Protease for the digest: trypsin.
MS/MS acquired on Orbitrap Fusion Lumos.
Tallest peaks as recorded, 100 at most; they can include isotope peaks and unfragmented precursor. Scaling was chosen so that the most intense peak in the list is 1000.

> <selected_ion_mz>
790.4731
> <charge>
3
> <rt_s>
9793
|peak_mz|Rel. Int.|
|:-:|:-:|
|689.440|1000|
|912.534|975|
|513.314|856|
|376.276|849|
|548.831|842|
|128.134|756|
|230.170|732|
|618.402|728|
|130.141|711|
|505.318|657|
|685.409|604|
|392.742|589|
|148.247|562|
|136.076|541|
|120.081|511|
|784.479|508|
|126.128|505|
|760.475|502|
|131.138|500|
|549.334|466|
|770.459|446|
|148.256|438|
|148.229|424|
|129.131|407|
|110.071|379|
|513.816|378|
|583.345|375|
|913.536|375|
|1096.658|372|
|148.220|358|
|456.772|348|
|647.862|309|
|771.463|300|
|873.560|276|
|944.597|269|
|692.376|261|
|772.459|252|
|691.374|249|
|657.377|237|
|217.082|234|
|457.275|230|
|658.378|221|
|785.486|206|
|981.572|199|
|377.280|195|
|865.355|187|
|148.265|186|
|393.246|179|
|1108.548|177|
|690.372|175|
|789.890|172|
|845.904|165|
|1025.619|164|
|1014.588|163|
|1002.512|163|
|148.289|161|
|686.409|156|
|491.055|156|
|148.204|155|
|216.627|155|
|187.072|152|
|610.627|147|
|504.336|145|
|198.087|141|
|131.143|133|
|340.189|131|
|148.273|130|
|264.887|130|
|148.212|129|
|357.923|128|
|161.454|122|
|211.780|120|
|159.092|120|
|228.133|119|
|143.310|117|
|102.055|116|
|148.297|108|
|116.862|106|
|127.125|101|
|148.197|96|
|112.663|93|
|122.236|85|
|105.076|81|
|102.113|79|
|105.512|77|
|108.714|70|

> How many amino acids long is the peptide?
18 amino acid residues.

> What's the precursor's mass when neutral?
It comes to 2368.397 Da, via (m/z − 1.00728) × 3.

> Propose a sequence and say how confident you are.
(+229.16)-VNIEVQLASELAIAAIEK(+229.16) 99%

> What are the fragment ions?
102.055: Imm-E; 126.128: reporter ion; 127.125: reporter ion; 128.134: reporter ion; 129.131: reporter ion; 130.141: reporter ion; 131.138: reporter ion; 131.143: reporter ion; 230.170: tag ion; 376.276: y1; 377.280: y1 iso1; 505.318: y2; 618.402: y3; 685.409: b4; 686.409: b4 iso1; 689.440: y4; 760.475: y5; 784.479: b5; 785.486: b5 iso1; 873.560: y6; 912.534: b6; 913.536: b6 iso1; 944.597: y7; 1025.619: b7; 1096.658: b8

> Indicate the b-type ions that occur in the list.
b4, b5, b6, b7 and b8.